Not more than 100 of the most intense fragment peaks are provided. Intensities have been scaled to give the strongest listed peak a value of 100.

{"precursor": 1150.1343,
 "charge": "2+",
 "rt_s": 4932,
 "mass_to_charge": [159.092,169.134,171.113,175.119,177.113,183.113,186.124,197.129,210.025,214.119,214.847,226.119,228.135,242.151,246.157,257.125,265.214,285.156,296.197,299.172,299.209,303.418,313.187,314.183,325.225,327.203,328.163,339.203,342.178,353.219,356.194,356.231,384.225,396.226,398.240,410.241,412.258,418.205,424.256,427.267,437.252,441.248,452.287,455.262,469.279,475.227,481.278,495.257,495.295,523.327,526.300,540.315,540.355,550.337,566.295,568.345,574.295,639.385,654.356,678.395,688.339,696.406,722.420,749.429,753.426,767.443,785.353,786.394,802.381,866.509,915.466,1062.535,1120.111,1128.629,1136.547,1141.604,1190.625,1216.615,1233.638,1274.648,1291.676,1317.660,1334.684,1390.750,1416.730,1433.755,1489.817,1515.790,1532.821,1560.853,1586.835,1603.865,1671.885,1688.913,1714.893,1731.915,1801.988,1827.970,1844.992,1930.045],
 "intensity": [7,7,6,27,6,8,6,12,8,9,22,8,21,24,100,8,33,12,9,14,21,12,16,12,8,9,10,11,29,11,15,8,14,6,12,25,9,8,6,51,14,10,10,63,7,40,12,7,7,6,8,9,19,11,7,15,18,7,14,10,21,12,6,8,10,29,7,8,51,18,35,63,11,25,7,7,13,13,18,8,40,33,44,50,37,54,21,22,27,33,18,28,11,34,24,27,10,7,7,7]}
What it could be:
#1 LGGVGAIQAVVTK(carb)FINNVGGDAR, fairly confident
PTMs: carbamylation on K13
Theoretical neutral mass: 2298.2444 Da
Matched intensity: 65%
Bond coverage: 20 of 22
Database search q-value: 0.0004
Protein: Group 1 truncated hemoglobin (NITINOP_3147, A0A0S4KUQ2)
Location: 36-58
Precursor neutral mass: 2298.254 Da
Marked peaks: 246.16 y2; 1062.54 y10; 455.26 b6; 1433.76 y13; 427.27 a6; 802.38 y8; 1334.68 y12; 475.23 y5; 1416.73 y13-NH3; 915.47 y9; 1317.66 y12-NH3; 767.44 b9; 342.18 int INN; 1603.87 y15; 1731.92 y16; 1532.82 y14; 175.12 y1; 1714.89 y16-NH3; 242.15 int IQ; 1515.79 y14-NH3; 688.34 y7; 228.14 b3; 299.21 a4; 540.36 a7; 574.30 y6; 866.51 b10; 1586.84 y15-NH3; 1233.64 y11; 313.19 int AIQ; 568.35 b7; 384.23 b5; 299.17 int QAV; 437.25 b6-H2O; 1216.62 y11-NH3; 696.41 b8; 285.16 int GVGA; 398.24 int QAVV; 550.34 b7-H2O; 328.16 int NNV; 441.25 int INNV; 678.40 b8-H2O; 412.26 int IQAV; 214.12 int NV; 327.20 b4; 356.23 a5; 418.21 y4; 1844.99 y17; 1827.97 y17-NH3; 785.35 y8-NH3; 171.11 b2; 186.12 int NV-CO

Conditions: The material is from Candidatus Nitrospira inopinata. Peptides were produced with trypsin as the protease. The measurements used Q Exactive HF as the mass spectrometer and HCD for fragmentation.